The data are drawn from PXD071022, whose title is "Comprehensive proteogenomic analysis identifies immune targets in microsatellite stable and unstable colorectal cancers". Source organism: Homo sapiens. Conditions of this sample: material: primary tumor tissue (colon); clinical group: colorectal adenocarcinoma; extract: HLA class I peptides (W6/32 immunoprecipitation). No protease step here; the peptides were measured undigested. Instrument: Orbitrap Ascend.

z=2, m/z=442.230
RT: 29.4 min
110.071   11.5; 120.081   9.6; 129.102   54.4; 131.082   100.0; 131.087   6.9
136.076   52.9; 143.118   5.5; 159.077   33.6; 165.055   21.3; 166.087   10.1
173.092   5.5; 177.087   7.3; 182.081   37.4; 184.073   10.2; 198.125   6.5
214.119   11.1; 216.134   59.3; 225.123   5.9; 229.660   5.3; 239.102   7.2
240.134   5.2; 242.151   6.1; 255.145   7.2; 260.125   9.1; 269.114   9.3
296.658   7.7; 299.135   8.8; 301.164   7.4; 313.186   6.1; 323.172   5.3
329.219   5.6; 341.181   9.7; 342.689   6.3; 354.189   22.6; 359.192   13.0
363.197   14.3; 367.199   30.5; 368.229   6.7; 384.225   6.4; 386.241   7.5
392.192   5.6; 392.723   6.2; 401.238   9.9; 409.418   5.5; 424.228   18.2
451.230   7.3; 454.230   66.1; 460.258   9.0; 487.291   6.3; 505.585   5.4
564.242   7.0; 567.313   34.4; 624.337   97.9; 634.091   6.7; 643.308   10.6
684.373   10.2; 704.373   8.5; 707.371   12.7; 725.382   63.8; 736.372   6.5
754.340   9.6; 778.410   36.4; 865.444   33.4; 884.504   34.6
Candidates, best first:
  SATGLSKGY: high, 99%
Mods: none; Monoisotopic mass: 882.4447 Da; Matched intensity: 63%; Backbone bonds with an ion: 7 of 8; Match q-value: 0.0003; Observed mass: 882.445 Da; Order taken from the database: S1-A2
Peak identities:
110.071   11.5 = ?; 120.081   9.6 = ?; 129.102   54.4 = ?; 131.082   100.0 = a2; 131.087   6.9 = ?
136.076   52.9 = immonium Y; 143.118   5.5 = ?; 159.077   33.6 = b2; 165.055   21.3 = ?; 166.087   10.1 = ?
173.092   5.5 = int AT; 177.087   7.3 = ?; 182.081   37.4 = y1; 184.073   10.2 = ?; 198.125   6.5 = int SK-H2O
214.119   11.1 = ?; 216.134   59.3 = int SK; 225.123   5.9 = ?; 229.660   5.3 = ?; 239.102   7.2 = y2
240.134   5.2 = ?; 242.151   6.1 = ?; 255.145   7.2 = ?; 260.125   9.1 = b3; 269.114   9.3 = ?
296.658   7.7 = ?; 299.135   8.8 = b4-H2O; 301.164   7.4 = ?; 313.186   6.1 = ?; 323.172   5.3 = ?
329.219   5.6 = int LSK; 341.181   9.7 = ?; 342.689   6.3 = b8-H2O 2+; 354.189   22.6 = y7-H2O 2+; 359.192   13.0 = int TGLS
363.197   14.3 = y7 2+; 367.199   30.5 = y3; 368.229   6.7 = ?; 384.225   6.4 = ?; 386.241   7.5 = int GLSK
392.192   5.6 = ?; 392.723   6.2 = ?; 401.238   9.9 = ?; 409.418   5.5 = ?; 424.228   18.2 = ?
451.230   7.3 = ?; 454.230   66.1 = y4; 460.258   9.0 = ?; 487.291   6.3 = ?; 505.585   5.4 = ?
564.242   7.0 = ?; 567.313   34.4 = y5; 624.337   97.9 = y6; 634.091   6.7 = ?; 643.308   10.6 = ?
684.373   10.2 = b8-H2O; 704.373   8.5 = ?; 707.371   12.7 = y7-H2O; 725.382   63.8 = y7; 736.372   6.5 = ?
754.340   9.6 = ?; 778.410   36.4 = y8-H2O; 865.444   33.4 = ?; 884.504   34.6 = ?